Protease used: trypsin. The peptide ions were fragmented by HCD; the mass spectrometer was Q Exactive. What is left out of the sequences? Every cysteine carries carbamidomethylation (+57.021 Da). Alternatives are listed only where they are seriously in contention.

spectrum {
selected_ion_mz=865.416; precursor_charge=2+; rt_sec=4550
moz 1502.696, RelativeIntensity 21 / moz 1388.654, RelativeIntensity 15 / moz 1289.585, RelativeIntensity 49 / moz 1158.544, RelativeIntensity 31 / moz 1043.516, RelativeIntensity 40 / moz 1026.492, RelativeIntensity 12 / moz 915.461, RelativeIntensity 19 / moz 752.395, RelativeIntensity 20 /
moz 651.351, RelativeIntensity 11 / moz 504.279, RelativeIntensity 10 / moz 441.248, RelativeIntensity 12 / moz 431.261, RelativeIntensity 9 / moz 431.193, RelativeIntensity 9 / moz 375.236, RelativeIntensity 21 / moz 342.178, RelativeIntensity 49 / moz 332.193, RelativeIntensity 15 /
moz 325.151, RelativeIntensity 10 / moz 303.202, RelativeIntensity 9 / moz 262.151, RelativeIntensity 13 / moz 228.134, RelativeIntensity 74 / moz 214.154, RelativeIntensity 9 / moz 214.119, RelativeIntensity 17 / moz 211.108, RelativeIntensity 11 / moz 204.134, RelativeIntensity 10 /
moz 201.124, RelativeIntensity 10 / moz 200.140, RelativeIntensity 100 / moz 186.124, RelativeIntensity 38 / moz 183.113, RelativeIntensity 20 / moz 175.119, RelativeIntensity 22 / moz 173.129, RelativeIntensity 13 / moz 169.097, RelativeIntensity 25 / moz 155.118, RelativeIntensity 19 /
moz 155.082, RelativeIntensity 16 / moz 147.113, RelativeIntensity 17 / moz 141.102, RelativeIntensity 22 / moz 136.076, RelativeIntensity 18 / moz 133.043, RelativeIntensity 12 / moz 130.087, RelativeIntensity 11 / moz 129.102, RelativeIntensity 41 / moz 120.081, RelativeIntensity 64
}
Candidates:
- NINVMDQYTFELSR (prob. 99%)
Molecular formula: C75H116N20O25S
Calculated mass: 1728.8141 Da
Matched intensity: 76%
Order not shown by the fragments: N1-I2
Peak labels: 200.140 [a2]; 228.134 [b2]; 120.081 [immonium F]; 1289.585 [y10]; 342.178 [b3]; 1043.516 [y8]; 186.124 [internal NV-28]; 1158.544 [y9]; 175.119 [y1]; 375.236 [y3]; 1502.696 [y12]; 752.395 [y6]; 183.113 [internal LS-18]; 915.461 [y7]; 136.076 [immonium Y]; 214.119 [internal NV]; 1388.654 [y11]; 262.151 [y2]; 173.129 [internal LS-28]; 1026.492 [y8-17]; 441.248 [b4]; 211.108 [b2-17]; 651.351 [y5]; 504.279 [y4]; 325.151 [b3-17]; 201.124 [internal LS]